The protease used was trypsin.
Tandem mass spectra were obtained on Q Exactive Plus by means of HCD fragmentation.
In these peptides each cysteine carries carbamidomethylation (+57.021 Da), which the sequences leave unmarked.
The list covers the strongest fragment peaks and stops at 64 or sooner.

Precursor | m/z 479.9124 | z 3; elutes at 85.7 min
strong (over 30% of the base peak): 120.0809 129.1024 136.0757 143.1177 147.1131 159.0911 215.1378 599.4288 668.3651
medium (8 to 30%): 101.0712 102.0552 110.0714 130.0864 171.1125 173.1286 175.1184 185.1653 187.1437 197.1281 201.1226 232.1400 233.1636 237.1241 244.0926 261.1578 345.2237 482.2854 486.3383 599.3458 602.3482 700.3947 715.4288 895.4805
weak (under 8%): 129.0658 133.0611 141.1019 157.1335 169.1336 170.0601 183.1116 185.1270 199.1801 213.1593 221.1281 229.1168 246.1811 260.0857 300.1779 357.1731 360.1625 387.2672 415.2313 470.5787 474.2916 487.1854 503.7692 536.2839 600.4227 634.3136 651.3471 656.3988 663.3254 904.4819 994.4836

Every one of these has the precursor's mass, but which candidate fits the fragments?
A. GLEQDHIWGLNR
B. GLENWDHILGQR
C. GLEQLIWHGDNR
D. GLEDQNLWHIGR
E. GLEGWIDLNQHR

D (GLEDQNLWHIGR).

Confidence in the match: 99%
Interpreted peaks: y1 at 175.12; y2 at 232.14; y3 at 345.22; y4 at 482.29; y5 at 668.37; y7 at 895.48; y10(2+) at 634.31; b2 at 171.11; y8-NH3(2+) at 503.77; a2 at 143.12; immonium Q at 101.07; immonium E at 102.06; immonium H at 110.07; immonium W at 159.09